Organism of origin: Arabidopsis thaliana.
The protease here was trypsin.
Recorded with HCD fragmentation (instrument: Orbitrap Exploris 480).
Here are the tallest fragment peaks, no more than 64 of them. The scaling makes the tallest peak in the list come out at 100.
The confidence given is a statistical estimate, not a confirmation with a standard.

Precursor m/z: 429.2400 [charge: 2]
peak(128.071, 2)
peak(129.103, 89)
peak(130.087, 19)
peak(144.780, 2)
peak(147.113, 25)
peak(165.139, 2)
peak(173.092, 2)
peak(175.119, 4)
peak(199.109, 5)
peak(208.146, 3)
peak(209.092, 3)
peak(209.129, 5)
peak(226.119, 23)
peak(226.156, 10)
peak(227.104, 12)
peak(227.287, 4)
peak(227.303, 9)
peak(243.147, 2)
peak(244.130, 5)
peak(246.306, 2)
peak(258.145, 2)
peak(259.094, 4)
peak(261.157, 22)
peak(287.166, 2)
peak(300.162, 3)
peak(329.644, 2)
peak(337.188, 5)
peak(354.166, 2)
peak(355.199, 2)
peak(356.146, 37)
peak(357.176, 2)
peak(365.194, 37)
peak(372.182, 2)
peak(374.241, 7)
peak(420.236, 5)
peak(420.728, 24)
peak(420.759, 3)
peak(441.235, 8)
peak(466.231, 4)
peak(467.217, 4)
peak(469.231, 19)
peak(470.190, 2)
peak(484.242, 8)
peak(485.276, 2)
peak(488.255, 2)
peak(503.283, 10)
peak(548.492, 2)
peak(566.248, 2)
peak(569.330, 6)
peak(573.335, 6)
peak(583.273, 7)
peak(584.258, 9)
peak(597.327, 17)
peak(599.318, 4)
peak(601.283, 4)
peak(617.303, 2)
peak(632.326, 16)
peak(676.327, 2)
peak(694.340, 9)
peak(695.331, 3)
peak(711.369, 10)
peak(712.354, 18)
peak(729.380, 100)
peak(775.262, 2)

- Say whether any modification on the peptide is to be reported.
  None to report.

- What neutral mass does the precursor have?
  The m/z less the proton mass (1.00728), all multiplied by 2, is 856.465 Da.

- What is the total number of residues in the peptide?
  7 residues.

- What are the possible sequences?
  KPEEINK
Probability correct: 99%

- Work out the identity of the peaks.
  {"y1-18": 129.103, "y1-17": 130.087, "y1": 147.113, "int. PE-28": 199.109, "b2-18": 208.146, "int. PE-18": 209.092, "b2-17": 209.129, "b2": 226.156, "int. PE": 227.104, "y2-18": 243.147, "y2-17": 244.130, "int. EE": 259.094, "y2": 261.157, "b3-18": 337.188, "b3": 355.199, "int. PEE": 356.146, "int. EIN": 357.176, "y6^2+": 365.194, "y3": 374.241, "parent-18^2+": 420.236, "parent-17^2+": 420.728, "b4-18": 466.231, "b4-17": 467.217, "int. PEEI": 469.231, "b4": 484.242, "y4-18": 485.276, "y4": 503.283, "a5": 569.330, "int. PEEIN": 583.273, "b5": 597.327, "y5": 632.326, "b6-17": 694.340, "b6": 711.369, "y6-17": 712.354, "y6": 729.380}

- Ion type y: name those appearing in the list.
  y1, y2, y3, y4, y5 and y6.